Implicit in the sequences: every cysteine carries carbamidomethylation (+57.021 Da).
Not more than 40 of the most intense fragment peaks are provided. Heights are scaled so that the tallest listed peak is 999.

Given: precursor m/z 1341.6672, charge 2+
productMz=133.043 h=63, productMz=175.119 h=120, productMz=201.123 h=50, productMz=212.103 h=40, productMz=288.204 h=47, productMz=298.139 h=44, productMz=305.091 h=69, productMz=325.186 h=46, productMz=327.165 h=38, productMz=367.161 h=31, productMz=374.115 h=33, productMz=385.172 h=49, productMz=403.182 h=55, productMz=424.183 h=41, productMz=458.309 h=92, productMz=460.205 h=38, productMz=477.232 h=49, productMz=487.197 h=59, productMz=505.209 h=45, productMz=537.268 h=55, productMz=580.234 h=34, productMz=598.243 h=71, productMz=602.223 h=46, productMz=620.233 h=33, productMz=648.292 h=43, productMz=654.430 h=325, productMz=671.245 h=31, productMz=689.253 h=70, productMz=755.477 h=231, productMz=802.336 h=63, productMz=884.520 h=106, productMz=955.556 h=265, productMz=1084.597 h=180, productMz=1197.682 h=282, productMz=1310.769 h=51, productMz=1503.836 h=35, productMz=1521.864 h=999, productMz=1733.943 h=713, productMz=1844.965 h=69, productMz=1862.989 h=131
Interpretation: N[+0.9840]SLSGCSIEPDPNILEAETPVGLIR, firm, 98%
Calculated monoisotopic mass: 2681.3218 Da
Share of listed intensity explained: 90%
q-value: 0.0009
Neutral mass: 2681.320 Da
Peak annotations: 133.043 [imm. C(cam)], 175.119 [y1], 201.123 [internal SL], 212.103 [internal PN], 288.204 [y2], 298.139 [b3-H2O], 305.091 [internal SGC], 325.186 [internal PNI], 385.172 [b4-H2O], 403.182 [b4], 424.183 [internal PDPN], 458.309 [y4], 460.205 [b5], 537.268 [internal PDPNI], 602.223 [b6-H2O], 620.233 [b6], 654.430 [y6], 689.253 [b7-H2O], 755.477 [y7], 802.336 [b8-H2O], 884.520 [y8], 955.556 [y9], 1084.597 [y10], 1197.682 [y11], 1310.769 [y12], 1521.864 [y14], 1733.943 [y16], 1844.965 [y17-H2O], 1862.989 [y17]

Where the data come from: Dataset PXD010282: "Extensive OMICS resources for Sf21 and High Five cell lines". Organisms in this study: Spodoptera frugiperda and Trichoplusia ni. Sample conditions: strain: Sf21; material: cells; extract: tryptic peptides, high pH reversed-phase prefractionated; method: MaxQuant Andromeda peak list, HCD FTMS. Cleaved with trypsin. Note that fragments of known charge are reported as if singly charged.